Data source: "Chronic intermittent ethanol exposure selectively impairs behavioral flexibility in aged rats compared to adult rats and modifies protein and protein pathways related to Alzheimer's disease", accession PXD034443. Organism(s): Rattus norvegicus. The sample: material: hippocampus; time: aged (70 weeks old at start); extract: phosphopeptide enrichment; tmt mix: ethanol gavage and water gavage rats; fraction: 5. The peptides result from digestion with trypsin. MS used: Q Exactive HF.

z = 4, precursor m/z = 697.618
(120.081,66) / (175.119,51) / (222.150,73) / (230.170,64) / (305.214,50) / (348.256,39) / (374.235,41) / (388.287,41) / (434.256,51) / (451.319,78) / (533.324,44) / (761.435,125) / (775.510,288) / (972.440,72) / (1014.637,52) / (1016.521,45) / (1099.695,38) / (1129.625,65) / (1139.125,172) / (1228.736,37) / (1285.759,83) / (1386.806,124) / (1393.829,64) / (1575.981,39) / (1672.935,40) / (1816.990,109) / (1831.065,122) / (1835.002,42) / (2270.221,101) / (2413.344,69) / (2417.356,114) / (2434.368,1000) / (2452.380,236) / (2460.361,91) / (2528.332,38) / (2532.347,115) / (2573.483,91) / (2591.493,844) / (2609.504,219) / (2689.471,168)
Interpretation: (+304.21)-EVLDAS(+79.97)DK(+304.21)EGLS(+79.97)PAK(+304.21)R
Chance of being right: 90%
Mods: a TMTpro tag on the N-terminus, phosphorylation on S6, a TMTpro tag on K8, phosphorylation on S12 and a TMTpro tag on K15 | Monoisotopic mass: 2786.4438 Da | Backbone bonds with an ion: 5 of 15 | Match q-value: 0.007 | Precursor neutral mass: 2786.443 Da
Peak identities: 175.119 is y1 | 305.214 is cleaved tag | 434.256 is b1 | 533.324 is b2 | 761.435 is b4 | 775.510 is y4 | 1014.637 is y7-H3PO4 | 1016.521 is b7-H3PO4 | 1575.981 is y9-H3PO4